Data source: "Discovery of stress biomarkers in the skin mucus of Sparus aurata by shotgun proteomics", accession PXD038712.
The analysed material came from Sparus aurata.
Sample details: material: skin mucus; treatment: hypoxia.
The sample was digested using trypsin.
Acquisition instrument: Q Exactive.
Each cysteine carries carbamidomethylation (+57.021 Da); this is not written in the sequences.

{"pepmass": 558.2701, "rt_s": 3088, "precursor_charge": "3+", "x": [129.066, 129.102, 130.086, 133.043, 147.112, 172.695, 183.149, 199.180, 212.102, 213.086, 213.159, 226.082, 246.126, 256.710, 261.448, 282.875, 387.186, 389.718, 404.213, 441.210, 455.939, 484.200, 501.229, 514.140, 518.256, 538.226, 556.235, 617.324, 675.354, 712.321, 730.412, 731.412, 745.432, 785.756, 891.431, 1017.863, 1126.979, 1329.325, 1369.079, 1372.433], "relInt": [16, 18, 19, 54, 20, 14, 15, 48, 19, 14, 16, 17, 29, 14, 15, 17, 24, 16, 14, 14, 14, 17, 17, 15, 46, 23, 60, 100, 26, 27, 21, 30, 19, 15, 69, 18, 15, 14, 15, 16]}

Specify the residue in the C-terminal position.
Lysine, symbol K.

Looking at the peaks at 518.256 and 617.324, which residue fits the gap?
The difference is 99.068, which corresponds to valine (V), residue mass 99.068.

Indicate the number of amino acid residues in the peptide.
15 residues in total.

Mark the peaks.
147.112  y1 +K
404.213  y3 +QE
518.256  y4 +N
617.324  y5 +V
730.412  y6 +I
213.086  b2 +DP
556.235  b5 +NTQ
712.321  b7 +VG
129.102  y1-H2O
130.086  y1-NH3
387.186  y3-NH3
501.229  y4-NH3
538.226  b5-H2O
441.210  internal-PNTQ
133.043  imm C(cam)

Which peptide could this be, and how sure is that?
DPNTQVGACIVNQEK, probability 99%

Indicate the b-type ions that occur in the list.
b2, b5 and b7.

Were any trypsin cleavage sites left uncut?
None.